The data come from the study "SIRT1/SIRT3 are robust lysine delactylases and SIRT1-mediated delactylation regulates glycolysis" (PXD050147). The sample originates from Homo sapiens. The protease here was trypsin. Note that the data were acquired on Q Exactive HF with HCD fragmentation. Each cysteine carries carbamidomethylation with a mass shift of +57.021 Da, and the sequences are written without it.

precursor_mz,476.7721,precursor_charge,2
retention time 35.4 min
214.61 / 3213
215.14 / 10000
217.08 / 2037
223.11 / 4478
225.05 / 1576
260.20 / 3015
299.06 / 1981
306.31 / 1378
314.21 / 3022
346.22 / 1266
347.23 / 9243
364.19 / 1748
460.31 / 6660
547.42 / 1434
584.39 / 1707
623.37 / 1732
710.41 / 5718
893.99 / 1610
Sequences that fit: {"EISYLK[Lactyl]K": 0.65, "EISYLKK[Lactyl]": 0.10}
The doubt is over which residue is modified.
Observed mass: 951.530 Da
Fragment annotation (top candidate): 347.23 y(2) +K[Lactyl]K | 460.31 y(3) +L | 623.37 y(4) +Y | 710.41 y(5) +S | 215.14 a(2) | 314.21 int LK[Lactyl] | 364.19 int ISY